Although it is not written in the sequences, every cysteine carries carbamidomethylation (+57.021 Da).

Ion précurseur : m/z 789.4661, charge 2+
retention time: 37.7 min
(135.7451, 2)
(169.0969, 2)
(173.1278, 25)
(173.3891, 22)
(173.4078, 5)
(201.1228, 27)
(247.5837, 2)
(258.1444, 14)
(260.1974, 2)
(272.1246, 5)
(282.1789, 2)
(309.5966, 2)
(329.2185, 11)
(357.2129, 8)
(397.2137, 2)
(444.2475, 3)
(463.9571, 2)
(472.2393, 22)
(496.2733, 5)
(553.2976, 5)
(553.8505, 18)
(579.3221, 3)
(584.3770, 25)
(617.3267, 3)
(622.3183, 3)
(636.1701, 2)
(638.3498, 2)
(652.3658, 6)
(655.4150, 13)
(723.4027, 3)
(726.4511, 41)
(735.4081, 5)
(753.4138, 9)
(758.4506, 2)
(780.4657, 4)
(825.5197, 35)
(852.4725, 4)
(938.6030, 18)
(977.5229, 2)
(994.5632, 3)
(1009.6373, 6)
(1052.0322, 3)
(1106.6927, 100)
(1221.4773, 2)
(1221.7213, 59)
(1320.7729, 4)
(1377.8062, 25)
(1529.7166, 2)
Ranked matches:
* TVGVDPALVAAPQVIK [99%]
Calculated mass: 1576.9188 Da
Explained intensity: 85%
Source protein: DUF929 domain-containing protein (FEAC_12650, A0A0D8FV04)
Order not fixed by the main ion series: T1-V2, P12-V14, I15-K16
Interpreted peaks:
y2	260.20
y5	584.38
y6	655.42
y7	726.45
y8	825.52
y9	938.60
y10	1009.64
y11	1106.69
y11^2+	553.85
y12	1221.72
y14	1377.81
b2	201.12
b3	258.14
b4	357.21
b5	472.24
b8	753.41
b11	994.56
b7-H2O	622.32
b8-H2O	735.41
a2	173.13
a4	329.22
a5	444.25
p-H2O^2+	780.47
internal PA	169.10
internal GVD	272.12
internal PAL	282.18

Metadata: This one is from Ferrimicrobium acidiphilum DSM 19497. Sample details: run type: fraction series; strain: DSM 19497; material: cells; fraction: basic reverse phase fraction 02. Peptides were generated by digestion with trypsin. Setup: Orbitrap Fusion, HCD.